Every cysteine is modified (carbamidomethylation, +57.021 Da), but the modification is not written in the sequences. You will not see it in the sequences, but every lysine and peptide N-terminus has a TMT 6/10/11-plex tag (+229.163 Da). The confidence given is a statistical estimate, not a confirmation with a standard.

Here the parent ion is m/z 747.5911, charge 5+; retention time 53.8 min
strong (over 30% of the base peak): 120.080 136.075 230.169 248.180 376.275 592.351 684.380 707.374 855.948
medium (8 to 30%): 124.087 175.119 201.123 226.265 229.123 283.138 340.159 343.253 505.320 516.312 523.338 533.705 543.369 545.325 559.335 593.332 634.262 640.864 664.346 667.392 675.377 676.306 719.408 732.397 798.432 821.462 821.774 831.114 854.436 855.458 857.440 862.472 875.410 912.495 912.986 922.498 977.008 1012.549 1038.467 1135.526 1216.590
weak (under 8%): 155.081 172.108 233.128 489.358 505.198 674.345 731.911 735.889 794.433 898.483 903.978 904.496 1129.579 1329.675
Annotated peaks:
376.28  y1 +K
505.32  y2 +E
592.35  y3 +S
707.37  y4 +D
854.44  y5 +F
1129.58  y8 +SST
1216.59  y9 +S
1329.68  y10 +L
559.34  b6^2
640.86  b7^2 +Y
684.38  b8^2 +S
798.43  b10^2 +LD
855.95  b11^2 +D
912.50  b12^2 +L
977.01  b13^2 +E
675.38  b8-H2O^2
731.91  b9-H2O^2
732.40  b9-NH3^2
903.98  b12-NH3^2
155.08  GP internal
201.12  IS internal
283.14  PGQ internal
340.16  GPGQ internal
120.08  imm. F
136.08  imm. Y
230.17  tag ion
Proposed sequence: KISENSYSLDDLEIGPGQLSSSTFDSEK
ID confidence: 98%
Modifications: only the fixed ones
Elemental formula: C154[13C]12H264N35[15N]3O58
Precursor error: +0.0 ppm
Backbone bonds with an ion: 15 of 27
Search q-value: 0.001
Organism: Homo sapiens
Residues the ladder does not order: K1-S6, L9-D10, I14-Q18, S21-T23

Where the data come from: The sample was prepared from Homo sapiens. Sample details: strain: SaOS-2; material: osteosarcoma cells; tmt mix: MST4 overexpression and empty vector control, three replicates each. Proteolysis: trypsin. Data were collected with HCD fragmentation on Orbitrap Fusion.